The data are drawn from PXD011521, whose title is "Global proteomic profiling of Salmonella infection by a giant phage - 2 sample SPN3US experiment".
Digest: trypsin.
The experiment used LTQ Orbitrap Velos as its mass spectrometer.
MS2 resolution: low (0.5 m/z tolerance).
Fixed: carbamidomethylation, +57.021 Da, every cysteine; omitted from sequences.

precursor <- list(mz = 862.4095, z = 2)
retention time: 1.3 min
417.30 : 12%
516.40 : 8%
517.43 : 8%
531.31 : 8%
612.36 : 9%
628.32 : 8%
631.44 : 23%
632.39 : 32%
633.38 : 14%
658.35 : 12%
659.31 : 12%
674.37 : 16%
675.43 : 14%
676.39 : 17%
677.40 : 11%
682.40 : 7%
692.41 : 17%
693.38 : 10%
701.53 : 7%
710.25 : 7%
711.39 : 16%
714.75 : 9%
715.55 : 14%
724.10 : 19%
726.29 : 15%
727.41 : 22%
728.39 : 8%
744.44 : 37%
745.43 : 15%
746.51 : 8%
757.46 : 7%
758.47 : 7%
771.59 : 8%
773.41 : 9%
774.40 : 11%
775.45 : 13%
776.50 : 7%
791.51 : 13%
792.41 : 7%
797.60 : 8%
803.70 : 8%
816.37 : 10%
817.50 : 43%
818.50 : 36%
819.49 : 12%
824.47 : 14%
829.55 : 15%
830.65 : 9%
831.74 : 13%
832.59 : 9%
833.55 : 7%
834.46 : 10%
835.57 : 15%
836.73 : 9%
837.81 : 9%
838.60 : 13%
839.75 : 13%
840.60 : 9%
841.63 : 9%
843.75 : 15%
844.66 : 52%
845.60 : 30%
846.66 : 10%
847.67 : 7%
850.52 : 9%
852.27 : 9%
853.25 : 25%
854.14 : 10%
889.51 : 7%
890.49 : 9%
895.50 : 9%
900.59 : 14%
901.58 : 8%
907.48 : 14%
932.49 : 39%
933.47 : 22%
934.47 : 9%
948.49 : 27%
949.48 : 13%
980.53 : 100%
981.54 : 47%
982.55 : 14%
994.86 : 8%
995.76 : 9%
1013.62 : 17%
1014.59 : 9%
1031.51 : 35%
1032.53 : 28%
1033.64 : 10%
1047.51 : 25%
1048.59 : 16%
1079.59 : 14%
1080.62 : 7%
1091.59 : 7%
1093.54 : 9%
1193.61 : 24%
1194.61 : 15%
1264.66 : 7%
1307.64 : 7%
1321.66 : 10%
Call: SSDLQNVYWDVLER
Certainty: very likely, 90%
Molecular formula: C76H114N20O26
Calculated mass: 1722.8213 Da
Precursor error: -9.8 ppm
Order not fixed by the main ion series: D3-L4, L12-R14
Peak assignments:
417.30	y3
516.40	y4
531.31	b5
628.32	b6-NH3
631.44	y5
727.41	b7-NH3
728.39	b7-NH3 isotope
744.44	b7
745.43	b7 isotope
775.45	y12²⁺
817.50	y6
889.51	b8-H2O
890.49	b8-NH3
907.48	b8
980.53	y7
981.54	y7 isotope
1079.59	y8
1080.62	y8 isotope
1093.54	b9
1193.61	y9
1194.61	y9 isotope
1307.64	b11
1321.66	y10